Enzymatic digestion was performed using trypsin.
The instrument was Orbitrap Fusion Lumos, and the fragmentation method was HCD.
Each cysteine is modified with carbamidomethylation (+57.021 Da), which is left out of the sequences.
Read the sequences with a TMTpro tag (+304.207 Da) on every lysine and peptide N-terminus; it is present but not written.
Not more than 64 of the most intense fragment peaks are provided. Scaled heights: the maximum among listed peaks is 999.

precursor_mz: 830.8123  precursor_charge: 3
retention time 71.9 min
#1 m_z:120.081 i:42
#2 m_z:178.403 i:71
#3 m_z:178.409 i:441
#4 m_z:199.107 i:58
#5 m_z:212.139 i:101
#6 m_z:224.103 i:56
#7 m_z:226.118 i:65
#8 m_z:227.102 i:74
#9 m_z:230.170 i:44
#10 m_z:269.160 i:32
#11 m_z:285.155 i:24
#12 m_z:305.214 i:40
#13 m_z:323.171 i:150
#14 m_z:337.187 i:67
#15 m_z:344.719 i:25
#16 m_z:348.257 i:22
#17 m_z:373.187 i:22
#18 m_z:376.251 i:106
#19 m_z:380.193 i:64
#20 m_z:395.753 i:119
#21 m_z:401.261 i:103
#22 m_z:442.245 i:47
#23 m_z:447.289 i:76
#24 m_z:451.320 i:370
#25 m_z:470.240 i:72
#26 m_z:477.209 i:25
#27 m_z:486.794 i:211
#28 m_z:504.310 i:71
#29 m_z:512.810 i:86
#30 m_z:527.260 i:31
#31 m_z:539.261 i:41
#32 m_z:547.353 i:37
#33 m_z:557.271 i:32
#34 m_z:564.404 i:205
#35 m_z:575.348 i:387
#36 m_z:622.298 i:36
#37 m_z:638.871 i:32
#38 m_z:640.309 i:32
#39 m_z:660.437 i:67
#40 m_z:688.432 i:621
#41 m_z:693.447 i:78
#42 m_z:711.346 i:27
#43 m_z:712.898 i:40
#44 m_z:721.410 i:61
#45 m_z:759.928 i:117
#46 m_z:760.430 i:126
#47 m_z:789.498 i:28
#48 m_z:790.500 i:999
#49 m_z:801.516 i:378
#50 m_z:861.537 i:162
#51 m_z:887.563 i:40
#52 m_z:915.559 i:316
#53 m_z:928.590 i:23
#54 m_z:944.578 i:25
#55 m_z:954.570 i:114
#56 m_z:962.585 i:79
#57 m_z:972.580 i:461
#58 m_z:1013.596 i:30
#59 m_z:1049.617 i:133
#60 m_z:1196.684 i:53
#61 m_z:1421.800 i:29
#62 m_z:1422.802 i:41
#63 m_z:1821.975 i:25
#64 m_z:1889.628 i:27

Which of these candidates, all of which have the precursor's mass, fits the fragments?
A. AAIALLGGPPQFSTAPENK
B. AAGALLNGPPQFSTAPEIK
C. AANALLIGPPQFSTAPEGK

B, peptide AAGALLNGPPQFSTAPEIK.

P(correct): 99%
Interpreted peaks: 451.320 -> y1 | 564.404 -> y2 | 693.447 -> y3 | 790.500 -> y4 | 395.753 -> y4++ | 861.537 -> y5 | 962.585 -> y6 | 1049.617 -> y7 | 1196.684 -> y8 | 1421.800 -> y10 | 759.928 -> y11++ | 376.251 -> b1 | 447.289 -> b2 | 504.310 -> b3 | 575.348 -> b4 | 688.432 -> b5 | 801.516 -> b6 | 915.559 -> b7 | 972.580 -> b8 | 944.578 -> y6-H2O | 954.570 -> b8-H2O | 348.257 -> a1 | 547.353 -> a4 | 660.437 -> a5 | 887.563 -> a7 | 199.107 -> int. PE-CO | 226.118 -> int. PQ | 227.102 -> int. PE | 285.155 -> int. LNG | 323.171 -> int. PPQ | 373.187 -> int. PQF | 380.193 -> int. GPPQ | 470.240 -> int. PPQF | 557.271 -> int. PPQFS | 120.081 -> imm F | 305.214 -> intact tag | 760.430 -> y11++ M+1 | 1422.802 -> y10 M+1